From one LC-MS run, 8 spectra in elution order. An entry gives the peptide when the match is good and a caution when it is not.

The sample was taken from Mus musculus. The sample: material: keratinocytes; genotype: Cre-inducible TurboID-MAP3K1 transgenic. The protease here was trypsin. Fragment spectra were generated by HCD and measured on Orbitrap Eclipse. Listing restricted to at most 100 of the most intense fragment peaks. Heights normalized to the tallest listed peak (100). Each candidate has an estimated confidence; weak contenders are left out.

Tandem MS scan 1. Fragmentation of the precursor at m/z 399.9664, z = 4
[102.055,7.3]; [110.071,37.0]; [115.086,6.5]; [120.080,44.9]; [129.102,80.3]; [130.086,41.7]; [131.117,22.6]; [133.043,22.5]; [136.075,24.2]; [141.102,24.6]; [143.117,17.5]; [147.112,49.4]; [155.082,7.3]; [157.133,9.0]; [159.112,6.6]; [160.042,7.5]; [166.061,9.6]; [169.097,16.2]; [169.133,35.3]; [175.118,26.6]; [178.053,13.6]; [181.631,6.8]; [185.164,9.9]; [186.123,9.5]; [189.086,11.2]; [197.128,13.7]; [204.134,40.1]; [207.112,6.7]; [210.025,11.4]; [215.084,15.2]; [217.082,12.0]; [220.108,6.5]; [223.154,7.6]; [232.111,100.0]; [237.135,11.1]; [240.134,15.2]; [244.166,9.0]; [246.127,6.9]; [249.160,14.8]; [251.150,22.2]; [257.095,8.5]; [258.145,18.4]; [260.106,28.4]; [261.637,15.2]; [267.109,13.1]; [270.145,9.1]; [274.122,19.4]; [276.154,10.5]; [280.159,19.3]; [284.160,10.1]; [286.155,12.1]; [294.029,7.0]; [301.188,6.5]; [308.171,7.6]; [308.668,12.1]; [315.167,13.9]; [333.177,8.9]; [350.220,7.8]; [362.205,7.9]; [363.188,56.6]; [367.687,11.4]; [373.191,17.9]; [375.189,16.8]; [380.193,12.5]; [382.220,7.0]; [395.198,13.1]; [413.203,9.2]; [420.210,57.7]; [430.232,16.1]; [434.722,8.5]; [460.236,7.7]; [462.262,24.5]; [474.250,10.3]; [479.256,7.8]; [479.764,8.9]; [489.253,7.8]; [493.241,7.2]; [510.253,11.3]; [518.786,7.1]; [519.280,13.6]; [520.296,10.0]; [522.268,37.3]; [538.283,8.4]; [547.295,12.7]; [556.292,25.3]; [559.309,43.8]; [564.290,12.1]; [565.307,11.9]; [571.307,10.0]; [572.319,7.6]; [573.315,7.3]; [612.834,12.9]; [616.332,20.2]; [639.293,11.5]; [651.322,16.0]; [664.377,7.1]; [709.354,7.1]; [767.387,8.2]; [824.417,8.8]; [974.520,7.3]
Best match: LC[+57.0215]VLHEKTPVSE[+57.0215]K
Confidence: toss-up
Competing matches: LC[+57.0215]VLHE[+57.0215]KTPVSEK [long shot]; LC[+57.0215]VLHEK[+57.0215]TPVSEK [long shot]; LC[+57.0215]VLH[+57.0215]EKTPVSEK [long shot]
These differ only in where the modification sits.
What each peak is (top candidate):
102.055 Imm-E
110.071 Imm-H
129.102 y1-H2O
130.086 y1-NH3
133.043 Imm-C(cam)
147.112 y1
246.127 a2
274.122 b2
284.160 internal PVS
308.668 y5++
315.167 y2-H2O
333.177 y2
350.220 internal VLH
367.687 b6-H2O++
373.191 b3
380.193 internal LHE
420.210 y3
510.253 internal C[+57.0215]VLH
519.280 y4
556.292 y9++
612.834 y10++
616.332 y5
974.520 y8

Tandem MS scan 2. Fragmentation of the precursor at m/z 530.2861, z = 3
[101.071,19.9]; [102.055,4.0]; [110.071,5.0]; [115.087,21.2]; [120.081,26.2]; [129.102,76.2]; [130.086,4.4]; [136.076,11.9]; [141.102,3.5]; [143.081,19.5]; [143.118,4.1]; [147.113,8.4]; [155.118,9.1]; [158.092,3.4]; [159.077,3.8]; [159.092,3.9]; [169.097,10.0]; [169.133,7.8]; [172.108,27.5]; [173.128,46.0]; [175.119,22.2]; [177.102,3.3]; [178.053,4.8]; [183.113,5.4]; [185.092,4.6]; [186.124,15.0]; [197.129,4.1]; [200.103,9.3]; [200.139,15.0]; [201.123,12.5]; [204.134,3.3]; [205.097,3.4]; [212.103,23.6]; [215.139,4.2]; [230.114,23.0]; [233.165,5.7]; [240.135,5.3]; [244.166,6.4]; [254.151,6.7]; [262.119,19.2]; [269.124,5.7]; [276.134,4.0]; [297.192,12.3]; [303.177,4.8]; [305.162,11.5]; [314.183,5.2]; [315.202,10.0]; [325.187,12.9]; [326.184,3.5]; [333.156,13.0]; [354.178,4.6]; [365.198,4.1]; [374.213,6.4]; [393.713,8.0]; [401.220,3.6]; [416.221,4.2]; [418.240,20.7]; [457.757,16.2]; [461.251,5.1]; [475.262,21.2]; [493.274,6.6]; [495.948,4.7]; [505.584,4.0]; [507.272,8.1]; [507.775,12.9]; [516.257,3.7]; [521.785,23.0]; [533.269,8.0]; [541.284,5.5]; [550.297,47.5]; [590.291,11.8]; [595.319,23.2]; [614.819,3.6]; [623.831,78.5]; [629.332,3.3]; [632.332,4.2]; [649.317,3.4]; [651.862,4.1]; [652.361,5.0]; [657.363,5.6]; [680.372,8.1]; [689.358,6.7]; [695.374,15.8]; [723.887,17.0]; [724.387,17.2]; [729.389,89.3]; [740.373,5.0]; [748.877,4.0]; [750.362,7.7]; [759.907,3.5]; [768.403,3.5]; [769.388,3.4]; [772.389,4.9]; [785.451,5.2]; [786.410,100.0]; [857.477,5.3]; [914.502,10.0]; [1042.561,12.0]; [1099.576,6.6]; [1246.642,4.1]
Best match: none found

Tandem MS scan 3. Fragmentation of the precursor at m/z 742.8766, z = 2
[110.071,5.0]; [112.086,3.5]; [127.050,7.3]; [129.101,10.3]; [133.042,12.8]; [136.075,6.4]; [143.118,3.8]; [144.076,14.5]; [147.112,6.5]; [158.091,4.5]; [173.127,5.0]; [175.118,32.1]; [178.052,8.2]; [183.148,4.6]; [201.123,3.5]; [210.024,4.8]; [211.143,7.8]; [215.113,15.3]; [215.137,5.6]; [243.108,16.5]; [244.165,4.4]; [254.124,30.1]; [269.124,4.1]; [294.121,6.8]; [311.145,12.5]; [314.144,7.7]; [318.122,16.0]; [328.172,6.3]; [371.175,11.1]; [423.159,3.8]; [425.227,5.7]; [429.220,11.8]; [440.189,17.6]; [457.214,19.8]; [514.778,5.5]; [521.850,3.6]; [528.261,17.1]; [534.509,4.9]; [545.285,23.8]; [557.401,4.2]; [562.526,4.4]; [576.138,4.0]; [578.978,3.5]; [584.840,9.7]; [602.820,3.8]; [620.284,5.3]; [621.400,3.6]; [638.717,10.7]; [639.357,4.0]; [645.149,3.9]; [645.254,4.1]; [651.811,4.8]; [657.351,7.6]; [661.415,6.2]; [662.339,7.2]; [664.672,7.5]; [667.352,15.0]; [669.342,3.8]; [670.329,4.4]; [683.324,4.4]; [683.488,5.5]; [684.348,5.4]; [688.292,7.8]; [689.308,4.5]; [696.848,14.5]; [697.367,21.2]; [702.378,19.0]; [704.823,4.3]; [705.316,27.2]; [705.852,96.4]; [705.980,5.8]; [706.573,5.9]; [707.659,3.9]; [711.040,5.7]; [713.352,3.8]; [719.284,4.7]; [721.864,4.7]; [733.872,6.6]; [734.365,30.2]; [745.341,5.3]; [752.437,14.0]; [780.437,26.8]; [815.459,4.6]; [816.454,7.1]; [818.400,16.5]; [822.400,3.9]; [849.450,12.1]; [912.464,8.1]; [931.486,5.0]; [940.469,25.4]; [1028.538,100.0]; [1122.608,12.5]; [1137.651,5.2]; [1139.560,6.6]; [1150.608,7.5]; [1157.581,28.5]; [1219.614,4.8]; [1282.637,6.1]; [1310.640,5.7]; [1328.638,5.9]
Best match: [+57.0215]-NREPLIC[+57.0215]PLC[+57.0215]R
Confidence: very likely
Competing matches: none
What each peak is:
112.086 Imm-R-NH3
133.042 Imm-C(cam)
144.076 a1
158.091 y1-NH3
175.118 y1
183.148 internal PL-CO
211.143 internal PL
311.145 b2-NH3
318.122 y2-NH3
328.172 b2
371.175 internal IC[+57.0215]P
429.220 a3
440.189 b3-NH3
457.214 b3
514.778 y8++
528.261 y4-NH3
545.285 y4
639.357 a5
657.351 y10++
667.352 b5
688.292 y5-NH3
705.316 y5
733.872 precursor-H2O++
734.365 precursor-NH3++
752.437 a6
780.437 b6
818.400 y6
931.486 y7
940.469 b7
1028.538 y8
1122.608 a9
1139.560 y9-H2O
1150.608 b9
1157.581 y9
1282.637 a10
1310.640 b10

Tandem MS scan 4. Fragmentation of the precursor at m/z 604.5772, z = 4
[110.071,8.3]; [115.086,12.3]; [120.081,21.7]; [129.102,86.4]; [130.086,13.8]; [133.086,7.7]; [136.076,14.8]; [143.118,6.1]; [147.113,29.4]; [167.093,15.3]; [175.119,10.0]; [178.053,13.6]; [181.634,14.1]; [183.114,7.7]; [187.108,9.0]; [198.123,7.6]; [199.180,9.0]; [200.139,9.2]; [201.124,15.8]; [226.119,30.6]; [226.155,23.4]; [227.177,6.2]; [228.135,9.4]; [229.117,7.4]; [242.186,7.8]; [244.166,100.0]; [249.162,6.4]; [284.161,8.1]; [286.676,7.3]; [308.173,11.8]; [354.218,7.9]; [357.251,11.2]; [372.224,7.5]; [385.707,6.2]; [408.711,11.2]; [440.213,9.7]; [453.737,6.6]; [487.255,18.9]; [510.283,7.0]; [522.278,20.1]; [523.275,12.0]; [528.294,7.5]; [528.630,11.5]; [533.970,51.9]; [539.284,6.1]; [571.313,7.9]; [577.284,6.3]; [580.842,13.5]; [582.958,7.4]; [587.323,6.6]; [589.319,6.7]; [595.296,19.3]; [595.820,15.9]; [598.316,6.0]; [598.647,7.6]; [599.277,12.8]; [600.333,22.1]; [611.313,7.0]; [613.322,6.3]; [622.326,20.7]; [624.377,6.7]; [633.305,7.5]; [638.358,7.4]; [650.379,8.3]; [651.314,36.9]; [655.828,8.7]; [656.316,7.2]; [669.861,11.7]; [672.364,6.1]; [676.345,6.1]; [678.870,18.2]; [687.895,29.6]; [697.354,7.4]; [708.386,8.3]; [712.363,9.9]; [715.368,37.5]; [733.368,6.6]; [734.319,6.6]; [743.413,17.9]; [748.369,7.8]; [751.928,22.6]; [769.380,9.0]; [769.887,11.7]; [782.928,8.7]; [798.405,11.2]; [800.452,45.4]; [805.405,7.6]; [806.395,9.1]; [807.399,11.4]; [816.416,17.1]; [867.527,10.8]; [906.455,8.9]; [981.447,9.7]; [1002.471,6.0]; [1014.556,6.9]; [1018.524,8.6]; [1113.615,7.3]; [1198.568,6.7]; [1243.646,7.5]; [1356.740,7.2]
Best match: GSKVDIDTPQVDVH[+57.0215]GPDLKIPK
Confidence: toss-up
Competing matches: GSKVDIDTPQVDVHGPD[+57.0215]LKIPK [long shot]; GSKVDIDTPQVDVHGPDLK[+57.0215]IPK [long shot]
These differ only in where the modification sits.
What each peak is (top candidate):
110.071 Imm-H
129.102 y1-H2O
130.086 y1-NH3
147.113 y1
226.155 y2-H2O
244.166 y2
354.218 b4-H2O
357.251 y3
372.224 b4
408.711 b8++
440.213 internal PQVD
487.255 b5
533.970 y14+++
539.284 internal PQVDV
580.842 y10++
600.333 b6
638.358 y11++
687.895 y12++
697.354 b7-H2O
715.368 b7
733.368 internal PQVDVH[+57.0215]
743.413 y13-NH3++
751.928 y13++
798.405 b8-H2O
800.452 y14++
816.416 b8
867.527 y8

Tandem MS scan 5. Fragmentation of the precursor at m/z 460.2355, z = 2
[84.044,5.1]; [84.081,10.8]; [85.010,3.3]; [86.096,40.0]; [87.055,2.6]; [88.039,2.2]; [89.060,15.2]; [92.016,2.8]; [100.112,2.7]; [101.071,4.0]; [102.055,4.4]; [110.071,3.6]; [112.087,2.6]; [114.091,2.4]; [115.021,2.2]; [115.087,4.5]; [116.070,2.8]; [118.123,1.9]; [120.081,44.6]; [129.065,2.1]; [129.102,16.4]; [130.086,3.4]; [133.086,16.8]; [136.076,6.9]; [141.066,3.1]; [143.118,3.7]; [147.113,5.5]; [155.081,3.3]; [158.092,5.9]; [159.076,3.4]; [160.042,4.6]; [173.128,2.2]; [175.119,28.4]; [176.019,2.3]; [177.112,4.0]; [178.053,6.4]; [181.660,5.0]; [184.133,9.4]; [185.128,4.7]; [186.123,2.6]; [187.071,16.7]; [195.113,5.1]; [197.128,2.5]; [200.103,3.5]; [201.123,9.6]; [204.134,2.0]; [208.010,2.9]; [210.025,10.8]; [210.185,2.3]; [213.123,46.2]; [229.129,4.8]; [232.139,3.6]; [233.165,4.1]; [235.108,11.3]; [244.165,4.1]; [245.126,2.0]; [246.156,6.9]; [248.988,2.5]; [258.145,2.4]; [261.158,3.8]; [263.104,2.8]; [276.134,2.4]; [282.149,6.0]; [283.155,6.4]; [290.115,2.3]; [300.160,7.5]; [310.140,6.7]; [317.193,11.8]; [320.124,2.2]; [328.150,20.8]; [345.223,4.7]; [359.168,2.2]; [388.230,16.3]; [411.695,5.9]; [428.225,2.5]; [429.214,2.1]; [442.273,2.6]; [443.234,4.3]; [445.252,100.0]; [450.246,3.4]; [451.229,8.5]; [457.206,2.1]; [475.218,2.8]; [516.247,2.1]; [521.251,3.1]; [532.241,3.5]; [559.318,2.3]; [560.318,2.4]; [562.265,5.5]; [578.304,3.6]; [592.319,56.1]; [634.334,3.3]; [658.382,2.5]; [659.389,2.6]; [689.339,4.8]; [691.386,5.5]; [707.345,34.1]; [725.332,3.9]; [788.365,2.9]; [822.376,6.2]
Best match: [+27.9949]-IADFGAAAR
Confidence: likely
Competing matches: none
What each peak is:
86.096 Imm-L/I
88.039 Imm-D
101.071 internal GA-CO
112.087 Imm-R-NH3
114.091 a1
120.081 Imm-F
129.065 internal GA
158.092 y1-NH3
159.076 internal AD-CO
175.119 y1
185.128 a2
187.071 internal AD
195.113 b2-H2O
200.103 internal GAA
213.123 b2
229.129 y2-NH3
235.108 internal DF-CO
246.156 y2
263.104 internal DF
276.134 internal FGA
310.140 b3-H2O
317.193 y3
320.124 internal DFG
328.150 b3
388.230 y4
428.225 y5-NH3
445.252 y5
451.229 precursor-H2O++
457.206 b4-H2O
475.218 b4
532.241 b5
592.319 y6
689.339 y7-H2O
707.345 y7

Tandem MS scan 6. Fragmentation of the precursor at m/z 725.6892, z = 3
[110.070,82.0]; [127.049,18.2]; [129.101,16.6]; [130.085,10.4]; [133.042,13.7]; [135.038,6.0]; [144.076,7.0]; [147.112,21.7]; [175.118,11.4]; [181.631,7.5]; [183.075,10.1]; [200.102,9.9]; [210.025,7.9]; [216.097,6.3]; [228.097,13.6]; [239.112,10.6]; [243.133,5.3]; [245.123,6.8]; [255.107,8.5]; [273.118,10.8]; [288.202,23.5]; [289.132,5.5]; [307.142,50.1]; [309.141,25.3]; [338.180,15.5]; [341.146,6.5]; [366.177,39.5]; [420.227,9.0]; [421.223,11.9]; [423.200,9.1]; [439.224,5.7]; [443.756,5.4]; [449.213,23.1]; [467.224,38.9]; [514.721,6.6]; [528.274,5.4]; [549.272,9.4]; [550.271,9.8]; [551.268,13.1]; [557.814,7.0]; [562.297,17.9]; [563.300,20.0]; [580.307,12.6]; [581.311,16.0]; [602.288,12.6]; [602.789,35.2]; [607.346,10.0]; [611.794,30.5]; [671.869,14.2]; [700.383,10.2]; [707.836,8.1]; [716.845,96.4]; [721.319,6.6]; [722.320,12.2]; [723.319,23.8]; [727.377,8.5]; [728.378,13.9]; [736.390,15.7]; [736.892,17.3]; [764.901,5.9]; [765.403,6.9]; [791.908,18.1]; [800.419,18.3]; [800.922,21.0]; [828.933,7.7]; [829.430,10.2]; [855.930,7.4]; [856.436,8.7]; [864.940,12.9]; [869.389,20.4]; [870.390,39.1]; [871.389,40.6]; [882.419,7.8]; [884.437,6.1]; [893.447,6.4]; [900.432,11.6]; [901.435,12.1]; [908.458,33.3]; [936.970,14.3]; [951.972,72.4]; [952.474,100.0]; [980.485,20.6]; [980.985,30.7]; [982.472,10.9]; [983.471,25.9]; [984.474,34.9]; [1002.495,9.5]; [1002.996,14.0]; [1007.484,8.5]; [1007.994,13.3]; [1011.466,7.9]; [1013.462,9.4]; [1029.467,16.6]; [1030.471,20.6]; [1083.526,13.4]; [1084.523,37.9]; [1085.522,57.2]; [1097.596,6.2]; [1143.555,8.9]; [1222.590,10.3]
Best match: [+57.0215]-NTSSEQEEVVEALREEIR
Confidence: long shot
Competing matches: none
What each peak is:
144.076 a1
175.118 y1
245.123 a2
255.107 b2-H2O
273.118 b2
288.202 y2
443.756 y7++
528.274 y4-H2O
557.814 y9++
607.346 y10++
671.869 y11++
727.377 y12-H2O++
736.390 y12++
736.892 y12++ isotope
791.908 y13-NH3++
800.419 y13++
800.922 y13++ isotope
855.930 y14-H2O++
856.436 y14-NH3++
864.940 y14++
871.389 b15-NH3++
908.458 y15++
951.972 y16++
952.474 y16++ isotope
1002.495 y17++
1002.996 y17++ isotope
1097.596 y9-NH3

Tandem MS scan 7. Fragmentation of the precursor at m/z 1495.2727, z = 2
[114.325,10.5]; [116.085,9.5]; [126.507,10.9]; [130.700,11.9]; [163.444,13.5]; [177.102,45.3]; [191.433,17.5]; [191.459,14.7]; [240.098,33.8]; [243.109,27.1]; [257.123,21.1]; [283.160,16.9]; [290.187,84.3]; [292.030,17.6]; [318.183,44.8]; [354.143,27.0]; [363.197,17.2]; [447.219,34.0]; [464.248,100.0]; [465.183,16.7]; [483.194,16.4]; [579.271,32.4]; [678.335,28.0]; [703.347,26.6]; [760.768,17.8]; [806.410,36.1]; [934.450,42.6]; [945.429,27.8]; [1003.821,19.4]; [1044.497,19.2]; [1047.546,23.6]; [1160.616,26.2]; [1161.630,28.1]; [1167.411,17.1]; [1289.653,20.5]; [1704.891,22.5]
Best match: [+57.0215]-FLEQQNQVLQTKWELLQQVDTSTR
Confidence: likely
Competing matches: none
What each peak is:
177.102 a1
243.109 internal QN
257.123 internal QQ
290.187 a2
318.183 b2
363.197 y3
447.219 b3
464.248 y4
579.271 y5
678.335 y6
703.347 b5
806.410 y7
934.450 y8
945.429 b7
1044.497 b8
1047.546 y9
1160.616 y10
1289.653 y11
1704.891 y14

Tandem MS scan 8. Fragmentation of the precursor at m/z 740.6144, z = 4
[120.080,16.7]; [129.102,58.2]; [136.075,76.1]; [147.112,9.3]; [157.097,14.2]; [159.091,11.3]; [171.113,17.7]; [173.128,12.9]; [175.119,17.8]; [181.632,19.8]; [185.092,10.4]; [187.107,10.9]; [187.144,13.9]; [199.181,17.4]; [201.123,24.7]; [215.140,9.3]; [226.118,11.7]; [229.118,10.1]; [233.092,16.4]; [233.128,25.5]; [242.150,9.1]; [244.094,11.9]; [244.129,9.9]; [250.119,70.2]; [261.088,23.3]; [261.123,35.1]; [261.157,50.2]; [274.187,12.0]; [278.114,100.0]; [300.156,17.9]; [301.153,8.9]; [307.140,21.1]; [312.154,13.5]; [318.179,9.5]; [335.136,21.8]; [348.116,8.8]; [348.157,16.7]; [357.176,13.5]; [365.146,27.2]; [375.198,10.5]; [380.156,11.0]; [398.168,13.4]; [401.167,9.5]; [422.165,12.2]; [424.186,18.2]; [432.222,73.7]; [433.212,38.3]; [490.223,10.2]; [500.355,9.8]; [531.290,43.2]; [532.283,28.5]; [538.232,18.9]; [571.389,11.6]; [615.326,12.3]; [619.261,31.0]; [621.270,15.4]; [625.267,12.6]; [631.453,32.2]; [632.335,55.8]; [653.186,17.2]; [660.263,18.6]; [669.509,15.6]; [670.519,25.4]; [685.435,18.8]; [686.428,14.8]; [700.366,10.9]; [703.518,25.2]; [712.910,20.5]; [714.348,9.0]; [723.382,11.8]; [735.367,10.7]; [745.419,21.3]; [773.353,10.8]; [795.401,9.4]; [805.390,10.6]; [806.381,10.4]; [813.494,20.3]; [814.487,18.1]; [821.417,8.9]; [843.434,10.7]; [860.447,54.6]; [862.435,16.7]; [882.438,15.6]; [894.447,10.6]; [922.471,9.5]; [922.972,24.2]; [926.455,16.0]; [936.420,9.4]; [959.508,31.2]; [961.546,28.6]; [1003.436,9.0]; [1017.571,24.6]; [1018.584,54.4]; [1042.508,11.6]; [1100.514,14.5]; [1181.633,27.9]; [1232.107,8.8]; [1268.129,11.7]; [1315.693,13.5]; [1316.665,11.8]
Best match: unassigned